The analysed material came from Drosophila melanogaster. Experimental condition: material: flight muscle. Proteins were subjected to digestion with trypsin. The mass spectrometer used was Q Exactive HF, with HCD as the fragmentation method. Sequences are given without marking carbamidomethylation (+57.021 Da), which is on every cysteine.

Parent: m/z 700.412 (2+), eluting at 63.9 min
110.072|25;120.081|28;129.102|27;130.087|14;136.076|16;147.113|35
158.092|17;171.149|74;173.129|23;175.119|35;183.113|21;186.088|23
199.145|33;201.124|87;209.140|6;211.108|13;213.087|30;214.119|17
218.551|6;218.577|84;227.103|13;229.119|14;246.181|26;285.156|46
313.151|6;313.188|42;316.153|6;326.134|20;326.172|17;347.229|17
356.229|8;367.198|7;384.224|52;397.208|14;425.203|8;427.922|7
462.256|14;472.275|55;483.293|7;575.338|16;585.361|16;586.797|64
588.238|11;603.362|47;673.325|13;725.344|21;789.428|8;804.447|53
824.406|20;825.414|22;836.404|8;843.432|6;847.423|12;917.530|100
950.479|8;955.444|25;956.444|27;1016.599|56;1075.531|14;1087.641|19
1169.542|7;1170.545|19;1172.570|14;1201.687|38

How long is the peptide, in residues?
The peptide has 13 residues.

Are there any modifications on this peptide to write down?
No reportable modification.

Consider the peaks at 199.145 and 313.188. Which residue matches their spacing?
The two peaks differ by 114.043; this matches asparagine (N), residue mass 114.043.

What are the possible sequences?
VVNAVLTQLDSLK 0.99

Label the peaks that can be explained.
129.10 → y1-H2O
130.09 → y1-NH3
147.11 → y1
171.15 → a2
199.15 → b2
285.16 → int VNA
313.19 → b3
316.15 → int LDS
347.23 → y3
356.23 → a4
367.20 → b4-NH3
384.22 → b4
462.26 → y4
483.29 → b5
575.34 → y5
804.45 → y7
917.53 → y8
1016.60 → y9
1087.64 → y10
1201.69 → y11
Another precursor seems to contribute: DLPDLM(ox)DIPEVK [z=2] - b2 229.12, y2 246.18, b3 326.17, y4 472.28, y5 585.36, y7 847.42, y9 1075.53